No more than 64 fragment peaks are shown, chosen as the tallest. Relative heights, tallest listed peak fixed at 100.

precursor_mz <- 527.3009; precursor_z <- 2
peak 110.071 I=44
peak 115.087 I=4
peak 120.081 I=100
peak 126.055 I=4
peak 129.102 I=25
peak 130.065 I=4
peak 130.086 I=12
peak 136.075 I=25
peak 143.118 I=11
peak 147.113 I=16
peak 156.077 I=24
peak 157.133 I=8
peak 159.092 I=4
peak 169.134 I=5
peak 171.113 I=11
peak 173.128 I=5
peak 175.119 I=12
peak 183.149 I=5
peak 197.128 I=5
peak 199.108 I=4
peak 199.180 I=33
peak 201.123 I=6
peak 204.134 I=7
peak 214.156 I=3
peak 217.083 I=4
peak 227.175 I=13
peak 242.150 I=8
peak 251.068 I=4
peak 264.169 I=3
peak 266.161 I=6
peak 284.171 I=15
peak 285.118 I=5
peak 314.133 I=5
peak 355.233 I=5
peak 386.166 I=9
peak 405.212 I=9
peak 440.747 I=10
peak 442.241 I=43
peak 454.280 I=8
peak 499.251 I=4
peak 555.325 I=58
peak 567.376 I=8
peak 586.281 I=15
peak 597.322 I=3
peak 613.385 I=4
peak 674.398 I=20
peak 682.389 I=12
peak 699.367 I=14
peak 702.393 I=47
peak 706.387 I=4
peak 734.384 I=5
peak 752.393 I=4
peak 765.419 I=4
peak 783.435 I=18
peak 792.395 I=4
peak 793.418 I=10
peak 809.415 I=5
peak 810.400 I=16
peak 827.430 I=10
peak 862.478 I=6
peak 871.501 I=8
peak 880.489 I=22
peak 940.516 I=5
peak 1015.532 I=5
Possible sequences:
  ILQLSLTEH (confidence 99%)
Mods: none; Chemical formula: C47H80N12O15; Monoisotopic mass: 1052.5866 Da; Intensity explained: 25%; Bond coverage: 8 of 8; Residues the ladder does not order: none
Peak identities:
110.071: imm H
156.077: y1+
199.180: a2+
227.175: b2+
285.118: y2+
355.233: b3+
386.166: y3+
405.212: y7-H2O++
499.251: y4+
586.281: y5+
699.367: y6+
809.415: y7-H2O+
810.400: y7-NH3+
827.430: y7+
940.516: y8+
Likely interfering peptide: ARVDLFPTDIGLHK, charge 3, m/z 527.96; its peaks: y1+ 147.113, y2+ 284.171, b4+ 442.241, y4+ 454.280, b5+ 555.325, y6+ 682.389, b6+ 702.393, y7+ 783.435, y8+ 880.489

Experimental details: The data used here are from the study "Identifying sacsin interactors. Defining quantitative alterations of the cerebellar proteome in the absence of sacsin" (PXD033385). The study covers Homo sapiens and Mus musculus. Sample conditions: strain: C57BL/6; material: cerebellum; genotype: Sacs knockout; extract: whole tissue lysate (8 M urea); method: Orbitrap Exploris 480. Peptides were generated by digestion with trypsin. Fragmentation by HCD.